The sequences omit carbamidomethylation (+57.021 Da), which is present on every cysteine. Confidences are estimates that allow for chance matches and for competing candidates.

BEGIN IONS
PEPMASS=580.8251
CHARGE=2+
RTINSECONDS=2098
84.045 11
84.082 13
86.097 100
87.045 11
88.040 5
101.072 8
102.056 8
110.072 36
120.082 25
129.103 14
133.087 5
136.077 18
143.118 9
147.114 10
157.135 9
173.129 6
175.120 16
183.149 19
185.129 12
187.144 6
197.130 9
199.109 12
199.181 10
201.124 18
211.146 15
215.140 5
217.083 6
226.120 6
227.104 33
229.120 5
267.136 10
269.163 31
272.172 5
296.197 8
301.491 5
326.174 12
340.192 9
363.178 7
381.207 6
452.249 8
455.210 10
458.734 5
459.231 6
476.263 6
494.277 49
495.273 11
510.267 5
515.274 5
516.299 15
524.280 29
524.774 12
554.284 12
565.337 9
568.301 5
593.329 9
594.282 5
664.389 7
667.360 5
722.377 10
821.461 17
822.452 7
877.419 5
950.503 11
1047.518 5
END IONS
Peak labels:
mz,ion
269.16,y2
494.28,y4
722.38,y6
821.46,y7
950.50,y8
524.28,y9++
211.15,b2
340.19,b3
568.30,b5
667.36,b6
515.27,b9++
476.26,y4-H2O
183.15,a2
197.13,internal VP
199.11,internal PE-CO
201.12,internal EV-CO
226.12,internal PQ
227.10,internal PE
229.12,internal EV
326.17,internal PEV
363.18,internal PQH
554.28,internal PEVEV
84.05,E-H2O immonium
86.10,L/I immonium
101.07,Q immonium
102.06,E immonium
110.07,H immonium
Best hit: LPEVEVPQHL [almost certain, 99%]
Modifications: none | Formula: C53H85N13O16 | Monoisotopic mass: 1159.6237 Da | Precursor mass error: +10.3 ppm | Protein: Nucleobindin-1 (NUCB1, Q02818) | Precursor neutral mass: 1159.636 Da

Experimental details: The sample was taken from Homo sapiens. Sample details: material: kidney biopsy, formalin-fixed paraffin-embedded; clinical group: focal segmental glomerulosclerosis (children). Peptides were generated by digestion with trypsin. MS2 spectra: HCD, acquired on Q Exactive HF.